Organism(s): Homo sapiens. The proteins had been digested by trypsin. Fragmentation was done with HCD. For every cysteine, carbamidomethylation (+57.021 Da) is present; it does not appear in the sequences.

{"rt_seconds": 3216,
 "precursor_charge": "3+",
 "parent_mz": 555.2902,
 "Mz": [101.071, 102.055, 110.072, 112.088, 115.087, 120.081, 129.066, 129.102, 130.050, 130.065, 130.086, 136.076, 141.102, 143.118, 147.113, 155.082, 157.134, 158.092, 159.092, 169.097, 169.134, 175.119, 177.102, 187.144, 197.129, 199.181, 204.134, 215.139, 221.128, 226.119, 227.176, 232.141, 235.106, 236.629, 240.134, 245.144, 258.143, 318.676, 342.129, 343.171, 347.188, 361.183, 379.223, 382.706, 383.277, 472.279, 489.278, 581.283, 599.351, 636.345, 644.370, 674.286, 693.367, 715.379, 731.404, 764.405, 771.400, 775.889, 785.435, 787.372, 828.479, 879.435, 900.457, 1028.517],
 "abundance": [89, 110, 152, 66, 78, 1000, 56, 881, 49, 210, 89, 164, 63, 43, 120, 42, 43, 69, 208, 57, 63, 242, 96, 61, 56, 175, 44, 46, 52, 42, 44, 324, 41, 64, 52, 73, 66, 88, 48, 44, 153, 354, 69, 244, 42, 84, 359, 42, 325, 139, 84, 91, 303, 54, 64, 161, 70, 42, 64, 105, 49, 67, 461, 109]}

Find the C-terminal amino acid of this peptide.
R = arginine.

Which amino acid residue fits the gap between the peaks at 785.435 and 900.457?
Difference 115.022, in line with aspartate (D) (residue mass 115.027).

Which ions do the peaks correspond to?
- y1 +R, 175.119
- y2 +G, 232.141
- y3 +E, 361.183
- y4 +K, 489.278
- y4++, 245.144
- y5 +F, 636.345
- y5++, 318.676
- y6 +G, 693.367
- y6++, 347.188
- y7 +A, 764.405
- y7++, 382.706
- y8 +D, 879.435
- y13++, 775.889
- b2 +II, 227.176
- b3 +R, 383.277
- b5 +TD, 599.351
- b6 +W, 785.435
- b7 +D, 900.457
- b9 +AG, 1028.517
- y1-NH3, 158.092
- y3-H2O, 343.171
- y4-NH3++, 236.629
- a2, 199.181
- internal AG-CO, 101.071
- internal AG, 129.066
- internal KE-H2O, 240.134
- internal KE, 258.143
- imm. E, 102.055
- imm. R-NH3, 112.088
- imm. F, 120.081
- imm. W, 159.092

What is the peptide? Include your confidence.
IIRTDWDAGFKEGR - 0.99

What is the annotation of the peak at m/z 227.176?
The peak at m/z 227.176 belongs to b2, i.e. the first 2 residues (II), charge 1+.

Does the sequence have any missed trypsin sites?
2; cleavage was missed after R3 and K11.

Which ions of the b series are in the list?
b2, b3, b5, b6, b7 and b9.